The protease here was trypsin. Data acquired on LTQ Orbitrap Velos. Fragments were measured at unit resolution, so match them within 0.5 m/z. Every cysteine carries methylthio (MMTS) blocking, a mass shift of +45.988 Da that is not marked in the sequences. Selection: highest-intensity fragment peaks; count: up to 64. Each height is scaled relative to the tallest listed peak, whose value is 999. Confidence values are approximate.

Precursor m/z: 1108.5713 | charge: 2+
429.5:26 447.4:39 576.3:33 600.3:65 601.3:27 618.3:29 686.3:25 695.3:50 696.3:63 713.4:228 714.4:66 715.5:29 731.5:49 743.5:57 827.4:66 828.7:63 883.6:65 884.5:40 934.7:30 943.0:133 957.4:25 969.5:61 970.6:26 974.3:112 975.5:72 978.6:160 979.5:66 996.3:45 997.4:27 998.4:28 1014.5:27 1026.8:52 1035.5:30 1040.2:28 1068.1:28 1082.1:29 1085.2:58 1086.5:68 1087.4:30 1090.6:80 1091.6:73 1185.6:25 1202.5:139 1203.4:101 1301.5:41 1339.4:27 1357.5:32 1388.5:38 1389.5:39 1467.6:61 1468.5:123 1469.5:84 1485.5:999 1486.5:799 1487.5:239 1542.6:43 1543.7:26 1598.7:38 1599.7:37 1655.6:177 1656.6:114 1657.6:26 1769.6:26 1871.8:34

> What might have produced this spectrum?
FIATQGLPSVVEFNHETAQK
Confidence in the match: secure, 99%

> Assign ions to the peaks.
- 576.3: y5
- 827.4: y7
- 974.3: y8
- 1202.5: y10
- 1301.5: y11
- 1388.5: y12
- 1485.5: y13
- 743.5: y13(2+)
- 1598.7: y14
- 1655.6: y15
- 943.0: y17(2+)
- 978.6: y18(2+)
- 618.3: b6
- 731.5: b7
- 1014.5: b10
- 1389.5: b13
- 1769.6: b16
- 696.3: y6-NH3
- 957.4: y8-NH3
- 1086.5: y9-NH3
- 1185.6: y10-NH3
- 1467.6: y13-H2O
- 1468.5: y13-NH3
- 600.3: b6-H2O
- 713.4: y6 or b7-H2O
- 975.5: y8 isotope
- 1087.4: y9-NH3 isotope
- 1203.4: y10 isotope
- 1469.5: y13-NH3 isotope
- 1486.5: y13 isotope
- 1599.7: y14 isotope
- 1656.6: y15 isotope

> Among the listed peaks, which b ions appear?
b6, b7, b10, b13 and b16.